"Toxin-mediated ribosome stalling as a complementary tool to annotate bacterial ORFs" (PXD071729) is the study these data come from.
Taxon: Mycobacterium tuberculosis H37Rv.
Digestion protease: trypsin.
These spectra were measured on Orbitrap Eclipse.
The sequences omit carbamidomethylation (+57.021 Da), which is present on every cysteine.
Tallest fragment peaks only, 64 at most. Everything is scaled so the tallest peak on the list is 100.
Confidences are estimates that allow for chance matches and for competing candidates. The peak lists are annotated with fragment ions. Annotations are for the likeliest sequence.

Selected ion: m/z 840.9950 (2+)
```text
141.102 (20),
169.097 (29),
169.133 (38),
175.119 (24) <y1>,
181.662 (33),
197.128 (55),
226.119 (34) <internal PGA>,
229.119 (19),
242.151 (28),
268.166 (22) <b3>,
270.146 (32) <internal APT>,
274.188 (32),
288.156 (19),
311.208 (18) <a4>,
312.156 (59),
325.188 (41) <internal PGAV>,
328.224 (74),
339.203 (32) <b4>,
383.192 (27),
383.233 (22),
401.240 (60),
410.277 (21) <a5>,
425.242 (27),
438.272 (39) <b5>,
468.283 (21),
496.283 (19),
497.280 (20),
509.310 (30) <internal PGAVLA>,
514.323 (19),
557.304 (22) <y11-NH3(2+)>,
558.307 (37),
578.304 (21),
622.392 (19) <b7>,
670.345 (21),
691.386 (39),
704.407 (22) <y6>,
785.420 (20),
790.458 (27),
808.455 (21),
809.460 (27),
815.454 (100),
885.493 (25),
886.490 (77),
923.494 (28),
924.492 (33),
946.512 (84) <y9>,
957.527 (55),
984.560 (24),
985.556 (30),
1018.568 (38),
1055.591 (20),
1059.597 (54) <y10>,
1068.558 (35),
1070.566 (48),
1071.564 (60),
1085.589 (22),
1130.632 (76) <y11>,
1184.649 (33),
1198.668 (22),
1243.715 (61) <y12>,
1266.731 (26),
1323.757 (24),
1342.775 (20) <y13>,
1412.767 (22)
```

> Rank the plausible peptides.
LPGAVLAIGNAPTALFR 0.99
Likely co-fragmented peptide: LQVEHPVTEETAGIDLVLQQFR, 3+, precursor 841.45. Ions: b2 242.15, y4 578.30, y5 691.39, y6 790.46, y8 1018.57